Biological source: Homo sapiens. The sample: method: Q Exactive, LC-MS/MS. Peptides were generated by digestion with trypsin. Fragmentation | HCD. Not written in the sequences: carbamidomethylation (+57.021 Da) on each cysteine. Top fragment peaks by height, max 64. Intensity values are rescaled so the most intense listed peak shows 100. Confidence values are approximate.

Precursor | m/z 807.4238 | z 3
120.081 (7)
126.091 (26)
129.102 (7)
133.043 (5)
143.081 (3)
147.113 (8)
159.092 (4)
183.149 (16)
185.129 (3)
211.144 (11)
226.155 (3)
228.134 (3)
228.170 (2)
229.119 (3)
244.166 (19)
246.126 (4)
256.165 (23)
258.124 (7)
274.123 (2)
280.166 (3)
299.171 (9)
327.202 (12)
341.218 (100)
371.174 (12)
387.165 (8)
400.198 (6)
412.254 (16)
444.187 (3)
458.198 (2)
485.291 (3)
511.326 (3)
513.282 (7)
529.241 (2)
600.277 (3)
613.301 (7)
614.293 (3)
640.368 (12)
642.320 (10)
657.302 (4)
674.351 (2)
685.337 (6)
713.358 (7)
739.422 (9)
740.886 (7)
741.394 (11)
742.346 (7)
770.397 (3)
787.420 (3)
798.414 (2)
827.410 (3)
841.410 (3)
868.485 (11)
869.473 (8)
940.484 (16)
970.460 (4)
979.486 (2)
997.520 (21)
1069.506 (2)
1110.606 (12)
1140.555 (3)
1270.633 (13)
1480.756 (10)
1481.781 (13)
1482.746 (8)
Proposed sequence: AAIAWEAGK[+42.0106]PLCIEEVEVAPPK
Conf.: secure
PTMs: acetylation on K9
Matched intensity: 84%
Bond coverage: 19 of 21
Order taken from the database: P10-L11
Peak labels:
- y1+, 147.113
- y2+, 244.166
- y3+, 341.218
- y4+, 412.254
- y5+, 511.326
- y6+, 640.368
- y7+, 739.422
- y8+, 868.485
- y9+, 997.520
- y10+, 1110.606
- y11+, 1270.633
- y13+, 1480.756
- y13++, 740.886
- b2+, 143.081
- b3+, 256.165
- b4+, 327.202
- b5+, 513.282
- b6+, 642.320
- b7+, 713.358
- b8+, 770.397
- b9+, 940.484
- b15++, 841.410
- y1-H2O+, 129.102
- y2-H2O+, 226.155
- a3+, 228.170
- int(PL-CO), 183.149
- int(AI), 185.129
- int(PL), 211.144
- int(GK[+42.0106]), 228.134
- int(EV), 229.119
- int(LC-CO), 246.126
- int(AW), 258.124
- int(LC), 274.123
- int(AGK[+42.0106]), 299.171
- int(PLC), 371.174
- int(AWE), 387.165
- int(WEAG), 444.187
- int(PLCIE), 613.301
- int(PLCIEE), 742.346
- imm. K(ac)-NH3, 126.091
- imm. C(cam), 133.043
- imm. W, 159.092
- y13++ isotope, 741.394